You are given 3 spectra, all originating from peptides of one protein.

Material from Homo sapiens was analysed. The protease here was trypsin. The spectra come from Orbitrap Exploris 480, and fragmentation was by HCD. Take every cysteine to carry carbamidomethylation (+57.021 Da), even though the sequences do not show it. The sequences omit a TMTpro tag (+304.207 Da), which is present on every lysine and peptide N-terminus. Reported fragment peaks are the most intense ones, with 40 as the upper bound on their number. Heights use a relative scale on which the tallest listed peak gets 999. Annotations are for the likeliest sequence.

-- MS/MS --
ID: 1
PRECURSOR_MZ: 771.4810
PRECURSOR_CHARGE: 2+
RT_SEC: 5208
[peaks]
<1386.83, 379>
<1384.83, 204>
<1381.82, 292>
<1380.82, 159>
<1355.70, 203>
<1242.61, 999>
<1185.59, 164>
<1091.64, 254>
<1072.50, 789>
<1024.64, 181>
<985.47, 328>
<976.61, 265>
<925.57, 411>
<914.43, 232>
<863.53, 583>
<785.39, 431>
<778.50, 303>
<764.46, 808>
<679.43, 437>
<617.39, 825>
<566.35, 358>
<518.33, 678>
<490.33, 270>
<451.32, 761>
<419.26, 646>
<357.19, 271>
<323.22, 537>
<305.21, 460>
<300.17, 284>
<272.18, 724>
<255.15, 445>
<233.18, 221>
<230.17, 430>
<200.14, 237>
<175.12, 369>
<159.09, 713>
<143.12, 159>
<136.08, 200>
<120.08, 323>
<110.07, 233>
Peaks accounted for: 451.32: y1 +K; 566.35: y2 +D; 679.43: y3 +I; 778.50: y4 +V; 925.57: y5 +F; 1024.64: y6 +V; 419.26: b1 +N; 518.33: b2 +V; 617.39: b3 +V; 764.46: b4 +F; 863.53: b5 +V; 976.61: b6 +I; 1091.64: b7 +D; 490.33: a2; 120.08: imm F; 305.21: intact tag
Sequences that fit:
* NVVFVIDK (0.99)

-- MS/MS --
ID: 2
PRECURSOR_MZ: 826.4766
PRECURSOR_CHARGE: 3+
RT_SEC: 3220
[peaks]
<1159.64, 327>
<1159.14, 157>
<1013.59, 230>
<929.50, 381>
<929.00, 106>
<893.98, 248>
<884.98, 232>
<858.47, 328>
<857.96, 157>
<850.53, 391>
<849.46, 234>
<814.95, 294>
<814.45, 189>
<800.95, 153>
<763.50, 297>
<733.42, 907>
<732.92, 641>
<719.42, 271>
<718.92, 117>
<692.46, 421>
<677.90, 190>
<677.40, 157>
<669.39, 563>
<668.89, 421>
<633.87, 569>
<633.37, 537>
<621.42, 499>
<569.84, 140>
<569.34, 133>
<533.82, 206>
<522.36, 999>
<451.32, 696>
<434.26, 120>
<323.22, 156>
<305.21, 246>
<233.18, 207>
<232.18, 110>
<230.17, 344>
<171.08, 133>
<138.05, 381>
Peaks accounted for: 451.32: y1 +K; 522.36: y2 +A; 621.42: y3 +V; 692.46: y4 +A; 763.50: y5 +A; 850.53: y6 +S; 1013.59: y7 +Y; 434.26: b1 +E; 533.82: b4++ +KAE; 569.34: b5++ +A; 633.37: b6++ +Q; 668.89: b7++ +A; 732.92: b8++ +Q; 814.45: b9++ +Y; 857.96: b10++ +S; 929.00: b12++ +AA; 305.21: intact tag; 569.84: b5++ M+1; 633.87: b6++ M+1; 669.39: b7++ M+1; 733.42: b8++ M+1; 814.95: b9++ M+1
Sequences that fit:
* EKAEAQAQYSAAVAK (0.99)

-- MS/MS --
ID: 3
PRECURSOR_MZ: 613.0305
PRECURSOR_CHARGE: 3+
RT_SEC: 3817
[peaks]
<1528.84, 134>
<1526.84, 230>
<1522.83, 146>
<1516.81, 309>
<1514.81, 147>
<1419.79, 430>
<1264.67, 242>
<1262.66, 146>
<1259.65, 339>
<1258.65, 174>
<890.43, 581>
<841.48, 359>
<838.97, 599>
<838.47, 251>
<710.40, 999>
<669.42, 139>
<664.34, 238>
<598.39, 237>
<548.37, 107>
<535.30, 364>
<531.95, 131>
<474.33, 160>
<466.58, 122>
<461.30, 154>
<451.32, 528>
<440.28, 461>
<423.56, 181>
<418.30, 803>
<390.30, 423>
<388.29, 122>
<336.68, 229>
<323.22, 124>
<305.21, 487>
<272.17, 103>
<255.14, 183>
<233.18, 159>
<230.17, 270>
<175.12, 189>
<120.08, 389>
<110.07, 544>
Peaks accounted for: 175.12: y1 +R; 272.17: y2 +P; 664.34: y6; 890.43: y8 +PE; 1419.79: y10 +PK; 710.40: y10++; 418.30: b1 +I; 474.33: b3++ +PK; 255.14: y2-NH3; 390.30: a1; 120.08: imm F; 305.21: intact tag
Sequences that fit:
* IPKPEASFSPR (0.99)

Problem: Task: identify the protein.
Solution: Inter-alpha-trypsin inhibitor heavy chain H4 (ITIH4, Q14624).

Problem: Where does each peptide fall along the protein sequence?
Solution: EKAEAQAQYSAAVAK (97-111), NVVFVIDK (274-281), IPKPEASFSPR (634-644).

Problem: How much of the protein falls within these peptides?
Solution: Covered: 34 of 930 residues = 4%.